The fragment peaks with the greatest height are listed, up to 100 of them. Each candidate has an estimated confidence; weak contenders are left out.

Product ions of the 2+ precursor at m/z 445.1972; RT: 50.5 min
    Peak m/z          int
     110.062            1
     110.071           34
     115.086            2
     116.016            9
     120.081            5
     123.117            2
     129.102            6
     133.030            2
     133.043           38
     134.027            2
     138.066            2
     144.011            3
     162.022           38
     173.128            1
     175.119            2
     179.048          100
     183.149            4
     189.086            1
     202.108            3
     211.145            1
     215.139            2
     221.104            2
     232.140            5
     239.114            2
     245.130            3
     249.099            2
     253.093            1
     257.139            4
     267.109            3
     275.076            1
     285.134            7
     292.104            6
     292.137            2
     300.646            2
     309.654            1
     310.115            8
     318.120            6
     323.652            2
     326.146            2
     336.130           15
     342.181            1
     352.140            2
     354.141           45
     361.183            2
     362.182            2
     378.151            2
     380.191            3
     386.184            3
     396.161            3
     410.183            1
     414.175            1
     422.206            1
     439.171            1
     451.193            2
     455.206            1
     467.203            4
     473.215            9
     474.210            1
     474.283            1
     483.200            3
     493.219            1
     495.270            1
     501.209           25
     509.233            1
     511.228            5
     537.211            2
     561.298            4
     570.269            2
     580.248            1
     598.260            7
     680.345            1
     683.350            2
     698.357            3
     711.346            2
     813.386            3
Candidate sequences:
  DTHFPIC(+57.02) [80%]
  another sequence or form [20%]
Assignments: 110.071 H immonium; 120.081 F immonium; 133.043 C(cam) immonium; 179.048 y1; 183.149 internal PI-CO; 189.086 a2; 211.145 internal PI; 221.104 internal TH-H2O; 239.114 internal TH; 245.130 internal FP; 257.139 internal HF-CO; 285.134 internal HF; 326.146 a3; 336.130 b3-H2O; 354.141 b3; 386.184 internal THF; 473.215 a4; 483.200 b4-H2O; 495.270 internal HFPI; 501.209 b4; 570.269 a5; 580.248 b5-H2O; 598.260 b5; 683.350 a6; 711.346 b6

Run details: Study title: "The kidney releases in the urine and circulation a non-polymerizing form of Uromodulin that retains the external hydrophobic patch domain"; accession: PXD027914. Species: Homo sapiens. Conditions of this sample: material: urine; method: Orbitrap Exploris 480, FAIMS 3 compensation voltages, 180 min gradient. Protein digestion was performed with trypsin. Fragmentation type: HCD.